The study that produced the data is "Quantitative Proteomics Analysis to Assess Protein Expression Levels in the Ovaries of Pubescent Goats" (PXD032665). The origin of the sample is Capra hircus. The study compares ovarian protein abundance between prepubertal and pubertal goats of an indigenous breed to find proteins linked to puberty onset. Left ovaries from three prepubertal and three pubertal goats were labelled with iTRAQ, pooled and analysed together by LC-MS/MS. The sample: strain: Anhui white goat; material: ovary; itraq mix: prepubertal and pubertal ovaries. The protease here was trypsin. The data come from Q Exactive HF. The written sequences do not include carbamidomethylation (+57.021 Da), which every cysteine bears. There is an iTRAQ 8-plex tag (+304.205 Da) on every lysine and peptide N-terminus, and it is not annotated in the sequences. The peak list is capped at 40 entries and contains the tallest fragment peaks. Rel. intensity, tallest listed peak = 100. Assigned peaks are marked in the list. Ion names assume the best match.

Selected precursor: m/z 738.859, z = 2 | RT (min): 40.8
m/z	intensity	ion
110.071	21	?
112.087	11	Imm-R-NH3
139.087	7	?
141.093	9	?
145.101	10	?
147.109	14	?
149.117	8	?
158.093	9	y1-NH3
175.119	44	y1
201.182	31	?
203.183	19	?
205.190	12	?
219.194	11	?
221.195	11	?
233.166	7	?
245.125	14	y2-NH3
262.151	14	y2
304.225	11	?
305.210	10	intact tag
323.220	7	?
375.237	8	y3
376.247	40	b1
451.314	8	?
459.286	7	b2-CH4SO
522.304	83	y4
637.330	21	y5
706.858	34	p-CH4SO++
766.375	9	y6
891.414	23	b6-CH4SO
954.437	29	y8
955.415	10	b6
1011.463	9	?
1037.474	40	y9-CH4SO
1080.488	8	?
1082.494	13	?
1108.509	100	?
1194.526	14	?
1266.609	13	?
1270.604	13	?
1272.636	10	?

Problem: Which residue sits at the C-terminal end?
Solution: Arginine (R)

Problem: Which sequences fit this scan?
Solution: AM[Oxidation]GMEDFISR (95%)

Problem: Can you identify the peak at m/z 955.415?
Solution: m/z 955.415: b6, the first 6 residues (AMGMED), charge 1+.

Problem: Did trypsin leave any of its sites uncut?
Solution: Missed cleavages: none.

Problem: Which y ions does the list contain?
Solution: y1, y2, y3, y4, y5, y6 and y8.

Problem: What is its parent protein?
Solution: MACPF domain-containing protein (A0A8C2P249), residues 416 to 425 (shared; other genes: 3).